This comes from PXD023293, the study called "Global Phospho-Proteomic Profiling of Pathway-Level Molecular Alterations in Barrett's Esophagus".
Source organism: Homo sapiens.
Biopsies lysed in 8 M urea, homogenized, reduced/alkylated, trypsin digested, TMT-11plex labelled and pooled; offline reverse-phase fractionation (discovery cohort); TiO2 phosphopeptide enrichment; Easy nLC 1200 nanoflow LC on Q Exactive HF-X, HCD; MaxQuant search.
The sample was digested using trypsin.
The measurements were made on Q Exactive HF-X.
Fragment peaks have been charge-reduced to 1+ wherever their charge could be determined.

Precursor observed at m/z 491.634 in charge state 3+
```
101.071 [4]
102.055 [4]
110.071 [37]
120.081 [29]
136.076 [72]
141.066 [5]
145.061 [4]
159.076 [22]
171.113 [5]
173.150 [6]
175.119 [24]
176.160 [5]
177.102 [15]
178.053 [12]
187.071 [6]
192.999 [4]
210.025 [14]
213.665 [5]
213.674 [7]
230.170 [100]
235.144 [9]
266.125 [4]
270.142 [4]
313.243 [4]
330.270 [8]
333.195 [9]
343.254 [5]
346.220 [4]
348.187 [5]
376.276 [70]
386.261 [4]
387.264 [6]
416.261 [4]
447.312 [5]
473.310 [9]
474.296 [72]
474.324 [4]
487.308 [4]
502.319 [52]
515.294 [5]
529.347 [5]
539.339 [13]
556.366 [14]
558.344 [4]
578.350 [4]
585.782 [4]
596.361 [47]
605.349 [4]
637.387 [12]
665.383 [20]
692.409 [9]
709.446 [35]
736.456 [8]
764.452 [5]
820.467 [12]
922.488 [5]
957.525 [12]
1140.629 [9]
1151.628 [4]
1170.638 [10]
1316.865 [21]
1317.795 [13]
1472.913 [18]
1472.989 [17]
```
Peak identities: {"whole tag": 230.17, "imm. Y": 136.08, "y1": 376.28, "b3": 502.32, "y3": 596.36, "y4": 709.45, "b4": 665.38, "y2": 539.34, "a4": 637.39, "b4++": 333.20, "a5": 736.46, "b5": 764.45, "a3": 474.32, "b2": 145.06, "y3-H2O": 578.35}
Proposed peptide: SGK(tmt)YVLGYK(tmt) (secure)
Modifications: a TMT 6/10/11-plex tag on K3 and a TMT 6/10/11-plex tag on K9 | Chemical formula: C64[13C]8H115N13[15N]2O17 | Monoisotopic mass: 1471.8804 Da | Explained intensity: 47% | Precursor neutral mass: 1471.880 Da | Residues the ladder does not order: S1-G2